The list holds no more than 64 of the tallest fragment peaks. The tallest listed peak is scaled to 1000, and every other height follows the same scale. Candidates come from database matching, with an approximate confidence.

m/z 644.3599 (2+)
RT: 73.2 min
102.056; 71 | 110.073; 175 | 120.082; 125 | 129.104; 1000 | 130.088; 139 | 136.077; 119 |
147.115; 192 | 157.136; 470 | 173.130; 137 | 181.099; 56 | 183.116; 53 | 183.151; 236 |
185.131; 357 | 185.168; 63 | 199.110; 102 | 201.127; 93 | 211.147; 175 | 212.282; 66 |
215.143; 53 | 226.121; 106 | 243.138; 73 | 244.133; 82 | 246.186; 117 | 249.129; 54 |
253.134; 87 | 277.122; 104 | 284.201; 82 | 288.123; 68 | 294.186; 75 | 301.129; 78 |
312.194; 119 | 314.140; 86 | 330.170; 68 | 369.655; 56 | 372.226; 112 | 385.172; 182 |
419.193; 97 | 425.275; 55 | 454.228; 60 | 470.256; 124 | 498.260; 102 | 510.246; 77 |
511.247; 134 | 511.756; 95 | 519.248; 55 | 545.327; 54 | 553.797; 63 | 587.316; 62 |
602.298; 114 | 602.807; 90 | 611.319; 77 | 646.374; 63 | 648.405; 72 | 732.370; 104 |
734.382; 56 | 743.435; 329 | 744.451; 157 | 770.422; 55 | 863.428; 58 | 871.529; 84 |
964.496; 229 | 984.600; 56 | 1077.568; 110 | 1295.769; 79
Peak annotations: 587.316 (y5) | 734.382 (y6) | 863.428 (y7) | 1077.568 (y9) | 211.147 (b2) | 425.275 (b4) | 770.422 (b7-H2O) | 183.151 (a2) | 102.056 (immonium E) | 120.082 (immonium F)
Interpretation: LPITEFSDIPR (65%); or something unlisted (35%)

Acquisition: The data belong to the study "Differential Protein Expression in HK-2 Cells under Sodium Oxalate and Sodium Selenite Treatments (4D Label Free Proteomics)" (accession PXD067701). Organism of origin: Homo sapiens. The sample: strain: HK-2; material: cells; treatment: sodium oxalate. Proteolysis: trypsin. The measurements used Q Exactive as the mass spectrometer and HCD for fragmentation.